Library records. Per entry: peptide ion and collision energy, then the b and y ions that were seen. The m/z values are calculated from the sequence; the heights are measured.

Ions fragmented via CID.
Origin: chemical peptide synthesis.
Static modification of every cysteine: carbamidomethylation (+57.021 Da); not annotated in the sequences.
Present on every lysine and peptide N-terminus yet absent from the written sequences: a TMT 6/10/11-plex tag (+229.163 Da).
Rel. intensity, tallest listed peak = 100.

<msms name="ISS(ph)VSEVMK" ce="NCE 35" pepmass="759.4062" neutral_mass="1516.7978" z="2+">
<mz_values>376.276 822.459 921.528 696.353 606.385 343.254 507.316 735.427 1142.537 1011.496 430.286 1175.558 912.428 588.283 597.285 1088.526 783.385</mz_values>
<intensity_values>100 81 81 74 67 56 56 52 37 33 30 22 19 15 11 11 7</intensity_values>
<annotation>"y1" "y5" "y6" "b4" "y3" "b1" "y2" "y4" "b8" "b7" "b2" "y8" "b6" "y8²⁺" "b3" "y7" "b5"</annotation>
</msms>

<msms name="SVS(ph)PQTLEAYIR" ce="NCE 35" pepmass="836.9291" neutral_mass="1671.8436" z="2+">
<mz_values>1090.589 808.380 522.303 651.346 764.430 317.202 416.271 1151.555 865.478 1498.739 1257.588 451.266 583.269 1222.592 1385.655 993.536 1356.656</mz_values>
<intensity_values>100 25 16 6 6 5 5 5 4 4 3 2 2 2 2 1 1</intensity_values>
<annotation>"y9" "b5" "y4" "y5" "y6" "b1" "b2" "b8" "y7" "b11" "y10" "y3" "b3" "b9" "b10" "y8" "y11"</annotation>
</msms>

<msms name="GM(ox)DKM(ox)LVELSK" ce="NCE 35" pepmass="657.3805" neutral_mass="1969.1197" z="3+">
<mz_values>711.444 549.254 633.354 705.434 463.308 576.392 697.875 842.475 906.512</mz_values>
<intensity_values>100 50 50 50 25 25 25 25 25</intensity_values>
<annotation>"y8²⁺" "b3" "b7²⁺" "y4" "y2" "y3" "b8²⁺" "y10²⁺" "b4"</annotation>
</msms>

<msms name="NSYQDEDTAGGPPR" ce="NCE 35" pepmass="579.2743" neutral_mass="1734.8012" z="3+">
<mz_values>483.267 554.305 655.352 770.379 426.246 369.224 594.308 899.422 1014.449 175.119 507.728 722.367 431.245 272.172 328.180 344.213 450.215 571.757 837.394 966.437 1142.507 185.116 385.693 653.289 696.805</mz_values>
<intensity_values>100 55 37 32 26 20 18 15 15 8 8 5 4 3 3 3 3 3 3 3 3 2 2 2 2</intensity_values>
<annotation>"y5" "y6" "y7" "y8" "y4" "y3" "b3" "y9" "y10" "y1" "y10²⁺" "b4" "b2" "y2" "y7²⁺" "b1" "y9²⁺" "y11²⁺" "b5" "b6" "y11" "y3²⁺" "y8²⁺" "y12²⁺" "y13²⁺"</annotation>
</msms>